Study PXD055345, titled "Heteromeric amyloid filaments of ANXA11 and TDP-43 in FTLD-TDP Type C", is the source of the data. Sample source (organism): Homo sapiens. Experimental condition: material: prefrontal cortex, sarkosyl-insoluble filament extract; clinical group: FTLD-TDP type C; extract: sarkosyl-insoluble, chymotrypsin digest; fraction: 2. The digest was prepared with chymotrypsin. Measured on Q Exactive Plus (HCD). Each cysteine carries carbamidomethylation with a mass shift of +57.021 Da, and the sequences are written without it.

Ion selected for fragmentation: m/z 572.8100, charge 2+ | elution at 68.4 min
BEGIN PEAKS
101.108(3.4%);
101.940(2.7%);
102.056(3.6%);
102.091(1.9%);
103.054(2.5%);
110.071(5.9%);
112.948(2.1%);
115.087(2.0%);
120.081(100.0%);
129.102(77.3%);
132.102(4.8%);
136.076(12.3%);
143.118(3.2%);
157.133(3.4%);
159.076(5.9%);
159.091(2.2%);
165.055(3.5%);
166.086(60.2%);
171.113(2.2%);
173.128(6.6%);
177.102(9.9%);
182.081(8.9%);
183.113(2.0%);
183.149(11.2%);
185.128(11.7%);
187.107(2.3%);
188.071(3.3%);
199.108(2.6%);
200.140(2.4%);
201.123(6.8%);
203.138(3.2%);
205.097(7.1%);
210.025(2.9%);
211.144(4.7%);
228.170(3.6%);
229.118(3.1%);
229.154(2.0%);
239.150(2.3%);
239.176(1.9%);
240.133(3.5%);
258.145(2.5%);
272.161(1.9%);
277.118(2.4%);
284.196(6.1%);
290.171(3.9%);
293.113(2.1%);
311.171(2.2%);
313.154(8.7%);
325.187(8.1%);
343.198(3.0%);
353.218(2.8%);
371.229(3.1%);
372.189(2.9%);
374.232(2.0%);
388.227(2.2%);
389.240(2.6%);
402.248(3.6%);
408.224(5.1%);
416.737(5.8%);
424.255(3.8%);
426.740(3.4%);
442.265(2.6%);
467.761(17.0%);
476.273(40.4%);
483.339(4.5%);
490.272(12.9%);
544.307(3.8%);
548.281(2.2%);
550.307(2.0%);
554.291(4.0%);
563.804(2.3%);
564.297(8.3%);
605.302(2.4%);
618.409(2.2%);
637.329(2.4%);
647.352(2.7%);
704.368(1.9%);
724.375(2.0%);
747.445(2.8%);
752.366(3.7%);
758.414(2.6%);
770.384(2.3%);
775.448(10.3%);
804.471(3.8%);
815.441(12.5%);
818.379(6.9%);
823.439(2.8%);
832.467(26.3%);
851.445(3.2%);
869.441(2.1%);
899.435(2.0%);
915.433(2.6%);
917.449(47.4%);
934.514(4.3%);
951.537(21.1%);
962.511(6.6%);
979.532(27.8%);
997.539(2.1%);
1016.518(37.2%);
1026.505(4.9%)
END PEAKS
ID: KVVRYEGFF
ID confidence: 99%
Modified residues: none
Formula: C56H81N13O13
Calculated monoisotopic mass: 1143.6077 Da
Error: -1.9 ppm
Explained intensity: 56%
Neutral mass: 1143.605 Da
Order not fixed by the main ion series: Y5-E6
Ions assigned:
101.108: a1+
102.056: imm. E
120.081: imm. F
136.076: imm. Y
166.086: y1+
177.102: internal GF-CO
205.097: internal GF
211.144: b2-NH3+
228.170: b2+
293.113: internal YE
313.154: y2+
388.227: b6++
408.224: b7-NH3++
416.737: b7++
483.339: b4+
490.272: b8++
548.281: internal VRYE
563.804: parent-H2O++
564.297: parent-NH3++
758.414: b6-NH3+
775.448: b6+
804.471: a7+
815.441: b7-NH3+
818.379: y6+
832.467: b7+
899.435: y7-H2O+
917.449: y7+
951.537: a8+
962.511: b8-NH3+
979.532: b8+
1016.518: y8+